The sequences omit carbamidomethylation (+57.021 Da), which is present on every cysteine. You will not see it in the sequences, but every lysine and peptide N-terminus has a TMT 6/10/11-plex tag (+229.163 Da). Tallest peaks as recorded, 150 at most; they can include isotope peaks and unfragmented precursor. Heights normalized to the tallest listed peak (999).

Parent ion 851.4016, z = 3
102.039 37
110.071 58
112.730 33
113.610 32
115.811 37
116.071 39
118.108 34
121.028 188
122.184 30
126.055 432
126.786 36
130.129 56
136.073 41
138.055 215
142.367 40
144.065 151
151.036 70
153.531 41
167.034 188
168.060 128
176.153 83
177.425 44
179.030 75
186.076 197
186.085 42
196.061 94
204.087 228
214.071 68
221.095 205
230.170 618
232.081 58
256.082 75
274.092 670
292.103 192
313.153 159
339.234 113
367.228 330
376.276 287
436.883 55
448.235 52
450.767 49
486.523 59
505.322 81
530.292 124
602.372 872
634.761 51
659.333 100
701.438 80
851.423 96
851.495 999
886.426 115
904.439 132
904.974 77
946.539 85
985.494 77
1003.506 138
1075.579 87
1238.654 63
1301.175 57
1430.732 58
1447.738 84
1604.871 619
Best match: HYEGSTVPEK with O-linked sugar of composition HexNAc1Hex1NeuAc2 (+947.323 Da); the site is not settled - 0.90
Measured neutral mass: 2551.183 Da
Peaks accounted for: 110.071 imm(H), 130.129 reporter, 136.073 imm(Y), 138.055 HexNAc fragment, 144.065 HexNAc fragment, 186.076 HexNAc-H2O, 204.087 HexNAc, 230.170 whole tag, 274.092 NeuAc-H2O, 292.103 NeuAc, 339.234 a1, 367.228 b1, 376.276 y1, 505.322 y2, 530.292 b2, 602.372 y3, 659.333 b3, 701.438 y4, 886.426 b6-H2O, 904.439 b6, 946.539 y7, 985.494 b7-H2O, 1003.506 b7, 1075.579 y8, 1238.654 y9, 1604.871 Y0

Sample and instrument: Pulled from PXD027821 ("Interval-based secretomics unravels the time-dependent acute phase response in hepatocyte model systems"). The sample originates from Homo sapiens. Recorded for this sample: material: secretome (cell culture supernatant). The proteins had been digested by trypsin. Measured on Q Exactive.